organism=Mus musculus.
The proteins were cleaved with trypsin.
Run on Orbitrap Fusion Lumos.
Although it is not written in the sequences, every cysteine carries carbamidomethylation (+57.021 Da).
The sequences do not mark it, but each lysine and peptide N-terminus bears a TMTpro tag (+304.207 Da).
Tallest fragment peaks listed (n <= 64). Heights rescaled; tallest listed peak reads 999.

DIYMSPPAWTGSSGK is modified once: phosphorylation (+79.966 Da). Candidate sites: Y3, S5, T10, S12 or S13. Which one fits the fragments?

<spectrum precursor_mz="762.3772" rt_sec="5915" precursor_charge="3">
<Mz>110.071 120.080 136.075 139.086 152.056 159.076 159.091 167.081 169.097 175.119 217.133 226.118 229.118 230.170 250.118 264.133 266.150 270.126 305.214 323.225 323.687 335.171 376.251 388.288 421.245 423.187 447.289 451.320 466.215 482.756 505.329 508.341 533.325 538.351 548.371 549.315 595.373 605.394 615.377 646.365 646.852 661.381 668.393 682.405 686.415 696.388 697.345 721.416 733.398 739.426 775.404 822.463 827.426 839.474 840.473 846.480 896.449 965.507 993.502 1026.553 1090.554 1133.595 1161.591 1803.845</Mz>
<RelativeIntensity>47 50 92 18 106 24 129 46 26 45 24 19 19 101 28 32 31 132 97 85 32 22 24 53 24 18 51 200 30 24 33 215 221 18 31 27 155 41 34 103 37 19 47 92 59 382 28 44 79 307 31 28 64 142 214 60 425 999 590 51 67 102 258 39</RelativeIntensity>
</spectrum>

b3 at 696.388 and b4 at 827.426: consistent with S5, not with Y3. With the modification on S5 there is a fit to y6 at 840.473 and y7 at 1026.553; with it on T10 there is not. The site that agrees with y4 at 682.405, y5 at 739.426 and y6 at 840.473 is S5 and not S12. The modified site is S5, giving DIYMS[+79.9663]PPAWTGSSGK.

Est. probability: 0.99
Peak assignments: [(136.075, "Y immonium"), (159.076, "int. TG"), (159.091, "W immonium"), (169.097, "int. PA"), (266.150, "int. PPA"), (305.214, "cleaved tag"), (451.320, "y1"), (505.329, "a2"), (508.341, "y2"), (533.325, "b2"), (595.373, "y3"), (668.393, "a3"), (682.405, "y4"), (696.388, "b3"), (721.416, "y5-H2O"), (739.426, "y5"), (822.463, "y6-H2O"), (827.426, "b4"), (840.473, "y6"), (896.449, "b5-H3PO4"), (993.502, "b6-H3PO4"), (1026.553, "y7"), (1090.554, "b7-H3PO4"), (1161.591, "b8-H3PO4")]